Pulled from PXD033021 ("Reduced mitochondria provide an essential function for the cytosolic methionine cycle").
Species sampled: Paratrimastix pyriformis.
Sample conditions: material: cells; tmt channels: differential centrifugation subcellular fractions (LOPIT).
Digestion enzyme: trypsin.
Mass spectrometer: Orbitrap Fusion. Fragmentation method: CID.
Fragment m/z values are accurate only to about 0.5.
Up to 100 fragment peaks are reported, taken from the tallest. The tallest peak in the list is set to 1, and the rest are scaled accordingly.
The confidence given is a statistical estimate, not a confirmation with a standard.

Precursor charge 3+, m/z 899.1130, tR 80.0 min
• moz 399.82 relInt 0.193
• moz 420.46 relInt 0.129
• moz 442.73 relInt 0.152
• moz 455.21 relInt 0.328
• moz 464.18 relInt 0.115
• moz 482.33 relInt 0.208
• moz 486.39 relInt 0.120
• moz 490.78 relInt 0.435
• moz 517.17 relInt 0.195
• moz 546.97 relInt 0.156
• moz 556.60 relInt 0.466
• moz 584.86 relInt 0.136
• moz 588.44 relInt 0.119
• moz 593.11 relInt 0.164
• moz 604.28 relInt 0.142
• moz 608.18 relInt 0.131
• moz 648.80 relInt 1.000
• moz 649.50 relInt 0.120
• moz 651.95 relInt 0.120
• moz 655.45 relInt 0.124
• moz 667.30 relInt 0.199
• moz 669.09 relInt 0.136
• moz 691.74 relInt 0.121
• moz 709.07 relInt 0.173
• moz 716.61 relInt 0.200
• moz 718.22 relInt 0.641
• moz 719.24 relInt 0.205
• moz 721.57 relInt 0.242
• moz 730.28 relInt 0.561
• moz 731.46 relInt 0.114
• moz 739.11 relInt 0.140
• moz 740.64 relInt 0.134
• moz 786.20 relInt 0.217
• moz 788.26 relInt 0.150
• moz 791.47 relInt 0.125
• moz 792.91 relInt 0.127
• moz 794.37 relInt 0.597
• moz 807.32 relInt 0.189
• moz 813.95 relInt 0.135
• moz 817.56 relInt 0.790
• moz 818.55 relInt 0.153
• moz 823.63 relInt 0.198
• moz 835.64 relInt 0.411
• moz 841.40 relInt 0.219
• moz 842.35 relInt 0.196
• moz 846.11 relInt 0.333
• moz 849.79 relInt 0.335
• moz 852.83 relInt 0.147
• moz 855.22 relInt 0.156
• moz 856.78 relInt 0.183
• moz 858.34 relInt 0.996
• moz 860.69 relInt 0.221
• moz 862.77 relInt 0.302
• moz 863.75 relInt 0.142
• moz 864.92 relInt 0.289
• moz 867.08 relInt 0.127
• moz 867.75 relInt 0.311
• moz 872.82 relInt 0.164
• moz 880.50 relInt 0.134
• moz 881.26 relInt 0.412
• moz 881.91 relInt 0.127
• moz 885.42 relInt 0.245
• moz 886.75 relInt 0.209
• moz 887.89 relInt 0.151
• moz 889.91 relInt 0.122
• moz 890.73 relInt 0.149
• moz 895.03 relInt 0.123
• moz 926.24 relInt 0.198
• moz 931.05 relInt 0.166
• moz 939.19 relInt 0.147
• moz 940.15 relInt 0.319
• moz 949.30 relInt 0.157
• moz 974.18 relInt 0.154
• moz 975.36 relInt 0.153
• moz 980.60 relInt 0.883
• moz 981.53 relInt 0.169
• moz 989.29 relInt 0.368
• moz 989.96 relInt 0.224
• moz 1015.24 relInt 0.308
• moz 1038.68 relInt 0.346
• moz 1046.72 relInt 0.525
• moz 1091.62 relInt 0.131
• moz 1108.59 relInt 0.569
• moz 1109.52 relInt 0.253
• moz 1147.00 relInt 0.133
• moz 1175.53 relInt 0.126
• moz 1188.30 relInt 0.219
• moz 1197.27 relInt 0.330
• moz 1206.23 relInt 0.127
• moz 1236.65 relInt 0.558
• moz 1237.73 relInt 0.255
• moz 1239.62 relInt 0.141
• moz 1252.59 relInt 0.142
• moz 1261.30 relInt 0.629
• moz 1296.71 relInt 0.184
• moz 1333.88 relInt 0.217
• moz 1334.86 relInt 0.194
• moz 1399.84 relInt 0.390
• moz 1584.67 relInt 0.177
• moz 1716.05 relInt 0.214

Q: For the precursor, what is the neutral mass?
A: The neutral mass is 2694.317 Da, from (m/z − 1.00728) × 3.

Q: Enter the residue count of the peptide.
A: A total of 21 residues.

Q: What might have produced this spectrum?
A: (tmt)-QATHNQAMGQYQQYVNSTLQR
Match confidence: high
Lower-ranked matches: none found

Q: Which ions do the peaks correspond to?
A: {"455.21": "b6^2", "490.78": "b7^2 or y8^2", "556.60": "b8^2", "584.86": "b9^2", "604.28": "y5", "648.80": "b10^2", "667.30": "b4", "718.22": "y6", "719.24": "y6+i", "721.57": "b11-H2O^2", "730.28": "b11^2", "792.91": "y13^2", "794.37": "b12^2", "817.56": "y7", "818.55": "y7+i", "858.34": "y14^2 or b13^2", "940.15": "b14^2", "980.60": "y8 or b7", "1015.24": "y17^2", "1046.72": "b16^2", "1091.62": "y9-NH3", "1108.59": "y9", "1109.52": "y9+i", "1188.30": "b19-H2O^2", "1197.27": "b19^2", "1236.65": "y10", "1237.73": "y10+i", "1261.30": "b20^2", "1296.71": "b10", "1399.84": "y11", "1584.67": "y13", "1716.05": "y14 or b13"}

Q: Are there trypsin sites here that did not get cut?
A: No site was missed.

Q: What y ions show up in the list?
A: y5, y6, y7, y9, y10, y11, y13 and y17.

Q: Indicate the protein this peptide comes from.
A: Uncharacterized protein (PAPYR_196, A0ABQ8UWL0), residues 599 to 619.

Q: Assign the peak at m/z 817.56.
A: m/z: 817.56 | Ion: y7 | Description: the last 7 residues (VNSTLQR), charge 1+